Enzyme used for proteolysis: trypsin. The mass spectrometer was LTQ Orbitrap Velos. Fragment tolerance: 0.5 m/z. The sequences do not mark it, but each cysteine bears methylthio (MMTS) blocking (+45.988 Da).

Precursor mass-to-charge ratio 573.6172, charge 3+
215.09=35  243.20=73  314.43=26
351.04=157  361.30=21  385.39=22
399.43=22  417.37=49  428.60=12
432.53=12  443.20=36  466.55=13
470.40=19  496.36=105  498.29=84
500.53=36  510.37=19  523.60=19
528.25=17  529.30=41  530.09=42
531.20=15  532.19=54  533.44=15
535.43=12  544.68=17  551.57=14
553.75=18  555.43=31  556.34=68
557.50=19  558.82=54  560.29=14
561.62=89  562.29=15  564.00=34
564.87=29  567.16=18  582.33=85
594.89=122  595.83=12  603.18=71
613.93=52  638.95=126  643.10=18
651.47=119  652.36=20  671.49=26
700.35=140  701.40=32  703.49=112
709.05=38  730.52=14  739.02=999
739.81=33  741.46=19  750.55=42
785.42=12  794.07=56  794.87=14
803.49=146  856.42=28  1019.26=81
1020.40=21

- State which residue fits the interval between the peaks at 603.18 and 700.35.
  It works out to 97.17, which fits proline (P) (residue mass 97.05).

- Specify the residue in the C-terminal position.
  R, arginine.

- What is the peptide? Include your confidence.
  IEAEIGKDYPADNQR
Conf.: 99%

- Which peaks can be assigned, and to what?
  y3 +NQR 417.37 | y4 +D 532.19 | y5 +A 603.18 | y6 +P 700.35 | y6 2+ 351.04 | y10 2+ 582.33 | y11 2+ +I 638.95 | y12 2+ +E 703.49 | y13 2+ +A 739.02 | y14 2+ +E 803.49 | b2 +IE 243.20 | b4 +AE 443.20 | b5 +I 556.34 | b8 +GKD 856.42 | b10 2+ +YP 558.82 | b13 2+ +ADN 709.05 | a2 215.09 | b5 M+1 557.50 | y6 M+1 701.40

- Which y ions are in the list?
  y3, y4, y5, y6, y10, y11, y12, y13 and y14.

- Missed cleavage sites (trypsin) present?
  n = 1; after K7.

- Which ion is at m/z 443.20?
  Peak at m/z 443.20, assigned b4: the first 4 residues (IEAE), charge 1+.

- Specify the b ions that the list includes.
  b2, b4, b5, b8, b10 and b13.